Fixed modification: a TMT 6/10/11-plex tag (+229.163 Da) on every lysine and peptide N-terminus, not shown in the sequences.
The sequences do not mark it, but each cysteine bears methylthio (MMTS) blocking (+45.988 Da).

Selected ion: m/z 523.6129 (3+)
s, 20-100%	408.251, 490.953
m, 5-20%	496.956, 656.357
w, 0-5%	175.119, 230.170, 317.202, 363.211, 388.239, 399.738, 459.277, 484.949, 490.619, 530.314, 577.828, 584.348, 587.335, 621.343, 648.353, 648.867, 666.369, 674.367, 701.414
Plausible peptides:
- SAAAGS[Phospho]PGKER - very strong
Chemical formula: C57[13C]8H112N17[15N]2O23P
Mass error: +2.8 ppm
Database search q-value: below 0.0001
Protein: Pericentrin (Pcnt, P48725)
Protein positions: 2833-2843
Organism: Mus musculus
Annotation:
490.953: parent-H3PO4+++
408.251: y5++
656.357: b6-H3PO4
530.314: b4
175.119: y1
459.277: b3
230.170: tag ion
648.867: b10-H3PO4++
587.335: b5
577.828: y10-H3PO4++
388.239: b2
317.202: b1
399.738: y5-NH3++
701.414: y4-NH3
584.348: b9-H3PO4++

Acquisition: The sample material stems from Mus musculus. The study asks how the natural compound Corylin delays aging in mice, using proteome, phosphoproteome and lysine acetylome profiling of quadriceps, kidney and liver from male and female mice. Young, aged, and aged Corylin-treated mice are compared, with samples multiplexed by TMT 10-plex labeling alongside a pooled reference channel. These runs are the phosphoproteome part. Proteins were subjected to digestion with trypsin. Run on Orbitrap Fusion Lumos.